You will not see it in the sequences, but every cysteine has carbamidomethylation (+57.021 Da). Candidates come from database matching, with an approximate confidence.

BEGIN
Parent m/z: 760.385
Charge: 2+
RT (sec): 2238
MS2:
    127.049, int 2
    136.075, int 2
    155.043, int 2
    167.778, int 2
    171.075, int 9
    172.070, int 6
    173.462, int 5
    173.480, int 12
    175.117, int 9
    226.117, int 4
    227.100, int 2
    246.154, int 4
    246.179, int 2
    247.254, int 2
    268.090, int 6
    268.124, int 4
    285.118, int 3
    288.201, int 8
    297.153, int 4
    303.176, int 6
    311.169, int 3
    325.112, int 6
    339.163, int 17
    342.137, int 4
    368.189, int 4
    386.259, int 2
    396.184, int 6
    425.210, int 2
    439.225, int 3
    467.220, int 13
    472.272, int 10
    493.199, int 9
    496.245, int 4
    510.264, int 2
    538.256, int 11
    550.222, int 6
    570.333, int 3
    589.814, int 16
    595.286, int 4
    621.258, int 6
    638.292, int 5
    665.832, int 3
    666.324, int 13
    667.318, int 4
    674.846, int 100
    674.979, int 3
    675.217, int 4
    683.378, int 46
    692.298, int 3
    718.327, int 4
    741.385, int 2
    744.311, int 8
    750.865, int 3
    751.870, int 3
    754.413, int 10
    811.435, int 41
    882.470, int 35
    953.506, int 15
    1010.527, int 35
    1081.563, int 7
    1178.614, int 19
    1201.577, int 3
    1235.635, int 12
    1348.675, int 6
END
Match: GNP(ox)GPAGAAGAP(ox)GPIGAR
Match confidence: 0.90
Modifications: oxidation on P3 and oxidation on P12
Molecular formula: C63H102N22O22
Intensity explained: 78%
Backbone bonds with an ion: 14 of 17
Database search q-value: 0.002
Order not fixed by the main ion series: G1-N2, G13-I15
Fragment matches:
* 155.04 = b2-NH3
* 171.08 = internal-P(ox)G
* 172.07 = b2
* 175.12 = y1
* 226.12 = internal-GPA
* 246.15 = y2
* 268.09 = b3-NH3
* 285.12 = b3
* 297.15 = internal-PAGA
* 303.18 = y3
* 325.11 = b4-NH3
* 339.16 = internal-P(ox)GPA
* 342.14 = b4
* 368.19 = internal-PAGAA
* 396.18 = internal-P(ox)GPAG
* 425.21 = internal-PAGAAG
* 467.22 = internal-P(ox)GPAGA
* 493.20 = b6-NH3
* 550.22 = b7-NH3
* 570.33 = y6
* 589.81 = y14(2+)
* 621.26 = b8-NH3
* 674.85 = y16(2+)
* 683.38 = y7
* 692.30 = b9-NH3
* 751.87 = precursor-NH3(2+)
* 754.41 = y8
* 811.44 = y9
* 882.47 = y10
* 953.51 = y11
* 1010.53 = y12
* 1081.56 = y13
* 1178.61 = y14
* 1235.64 = y15
* 1348.68 = y16

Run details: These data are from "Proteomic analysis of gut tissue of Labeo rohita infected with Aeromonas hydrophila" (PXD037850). This one is from Labeo rohita. Sample conditions: material: intestine tissue; treatment: vehicle (PBS injection); time: 48 hours post infection. Proteins were proteolysed with trypsin. Which instrument and fragmentation? Orbitrap Fusion and HCD.